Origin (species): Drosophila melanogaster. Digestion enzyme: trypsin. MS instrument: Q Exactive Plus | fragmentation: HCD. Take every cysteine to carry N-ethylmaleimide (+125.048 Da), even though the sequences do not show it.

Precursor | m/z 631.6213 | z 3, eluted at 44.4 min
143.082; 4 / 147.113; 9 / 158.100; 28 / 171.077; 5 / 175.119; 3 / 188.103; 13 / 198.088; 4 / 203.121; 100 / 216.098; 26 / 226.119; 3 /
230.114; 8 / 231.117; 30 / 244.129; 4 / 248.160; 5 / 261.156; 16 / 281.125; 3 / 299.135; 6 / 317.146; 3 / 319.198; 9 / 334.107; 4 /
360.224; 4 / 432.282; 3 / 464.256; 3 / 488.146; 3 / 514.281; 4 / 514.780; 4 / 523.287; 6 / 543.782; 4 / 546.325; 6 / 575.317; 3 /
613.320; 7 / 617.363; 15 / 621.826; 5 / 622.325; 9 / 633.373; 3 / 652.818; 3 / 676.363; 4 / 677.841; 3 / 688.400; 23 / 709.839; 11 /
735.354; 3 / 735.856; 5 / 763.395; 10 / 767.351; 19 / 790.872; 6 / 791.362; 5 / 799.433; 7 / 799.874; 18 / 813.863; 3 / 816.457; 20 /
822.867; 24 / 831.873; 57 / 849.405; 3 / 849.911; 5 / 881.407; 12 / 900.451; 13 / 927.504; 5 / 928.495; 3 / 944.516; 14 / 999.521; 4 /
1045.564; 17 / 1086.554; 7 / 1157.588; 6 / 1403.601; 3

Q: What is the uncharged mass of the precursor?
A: 1891.842 Da, where the mass equals 3 times (m/z − 1.00728).

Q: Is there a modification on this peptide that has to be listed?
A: Yes. To be listed: oxidation on M6.

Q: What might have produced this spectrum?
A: MVEDNM[+15.9949]ASVHSTSQVNK
How sure: almost certain, 99%

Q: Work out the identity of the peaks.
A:
147.113  y1
203.121  a2
231.117  b2
244.129  y2-NH3
261.156  y2
360.224  y3
543.782  y10^2
575.317  y5
652.818  y12^2
676.363  y6
677.841  y13-CH4SO^2
709.839  y13^2
735.354  y14-CH4SO^2
735.856  y14-CH4SO^2 iso1
763.395  y7
767.351  y14^2
799.874  y15-CH4SO^2
822.867  y15-H2O^2
831.873  y15^2
849.405  y16-CH4SO^2
849.911  y16-CH4SO^2 iso1
881.407  y16^2
900.451  y8
999.521  y9
1086.554  y10
1157.588  y11
Probably mixed in: NTTQQAANLATK [z=2] - b2 216.098, y2 248.160, b3 317.146, y3 319.198, y4 432.282, y5 546.325, y6 617.363, y7 688.400, y8 816.457, y9 944.516, y10 1045.564